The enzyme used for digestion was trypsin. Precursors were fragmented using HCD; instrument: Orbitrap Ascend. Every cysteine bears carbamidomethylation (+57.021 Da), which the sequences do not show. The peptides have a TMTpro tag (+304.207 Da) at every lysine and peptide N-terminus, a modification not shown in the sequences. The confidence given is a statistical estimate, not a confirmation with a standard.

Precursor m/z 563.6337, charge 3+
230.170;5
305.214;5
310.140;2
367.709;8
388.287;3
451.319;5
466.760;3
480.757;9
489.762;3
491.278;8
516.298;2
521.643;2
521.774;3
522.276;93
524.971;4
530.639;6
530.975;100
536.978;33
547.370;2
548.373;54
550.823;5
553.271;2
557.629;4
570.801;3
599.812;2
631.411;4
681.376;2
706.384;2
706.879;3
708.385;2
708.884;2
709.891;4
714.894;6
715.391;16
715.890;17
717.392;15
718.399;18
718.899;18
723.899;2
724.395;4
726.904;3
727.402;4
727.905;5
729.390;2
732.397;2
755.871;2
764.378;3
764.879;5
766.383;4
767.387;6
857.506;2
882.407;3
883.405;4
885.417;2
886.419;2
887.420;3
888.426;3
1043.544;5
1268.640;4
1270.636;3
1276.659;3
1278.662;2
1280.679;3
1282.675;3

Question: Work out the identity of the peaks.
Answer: [(305.21, "whole tag"), (367.71, "b4++"), (451.32, "y1"), (480.76, "b6++"), (491.28, "b2"), (522.28, "b7-H3PO4++"), (530.98, "parent-H3PO4+++"), (548.37, "y2"), (550.82, "y7-H3PO4++"), (557.63, "parent-H2O+++"), (570.80, "b8-H3PO4++"), (599.81, "y7++"), (631.41, "y3-H3PO4"), (729.39, "y3"), (857.51, "y5-H3PO4"), (1043.54, "b7-H3PO4")]

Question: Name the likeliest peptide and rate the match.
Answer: GESRPET(+79.97)PK
Estimated confidence: confident

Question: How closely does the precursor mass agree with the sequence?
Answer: A theoretical m/z of 563.6337 puts the error at +0.1 ppm.

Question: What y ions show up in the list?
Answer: y1, y2, y3 and y7.

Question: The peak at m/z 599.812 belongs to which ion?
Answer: The peak at m/z 599.812 belongs to y7++, i.e. the last 7 residues (SRPETPK), charge 2+.

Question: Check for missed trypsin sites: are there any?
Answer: The peptide contains none.